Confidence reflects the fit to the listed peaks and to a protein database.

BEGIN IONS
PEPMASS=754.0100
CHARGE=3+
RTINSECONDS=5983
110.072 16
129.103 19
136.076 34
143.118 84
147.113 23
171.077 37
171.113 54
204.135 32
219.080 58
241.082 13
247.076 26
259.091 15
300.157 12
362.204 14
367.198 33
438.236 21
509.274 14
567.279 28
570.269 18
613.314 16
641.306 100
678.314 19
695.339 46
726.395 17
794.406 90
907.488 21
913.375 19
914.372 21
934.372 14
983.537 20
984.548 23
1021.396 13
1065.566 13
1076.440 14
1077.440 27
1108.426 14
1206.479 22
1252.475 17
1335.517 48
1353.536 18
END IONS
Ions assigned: 147.113 -> y1 | 204.135 -> y2 | 367.198 -> y3 | 438.236 -> y4 | 567.279 -> y5 | 695.339 -> y6 | 794.406 -> y7 | 907.488 -> y8 | 1065.566 -> y10 | 247.076 -> b2 | 1021.396 -> b9 | 1108.426 -> b10 | 1252.475 -> b12 | 1353.536 -> b13 | 129.103 -> y1-H2O | 678.314 -> y6-NH3 | 1335.517 -> b13-H2O | 219.080 -> a2 | 241.082 -> internal-EE-H2O | 259.091 -> internal-EE | 136.076 -> imm. Y
Candidates, best first:
1) DMEEDRASSSSGTIVQEAYGK | 99%
Calculated mass: 2258.9961 Da; Error: +5.3 ppm; Share of listed intensity explained: 53%; Cleavages seen: 13 of 20; Protein: Nesprin-2 (SYNE2, Q8WXH0); Location: 4149-4169

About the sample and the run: In terms of species, the sample is from Homo sapiens. Conditions of this sample: strain: HEK293T; material: cells; method: Q Exactive, data-dependent MS/MS. Enzyme: trypsin. Ion dissociation was performed by HCD.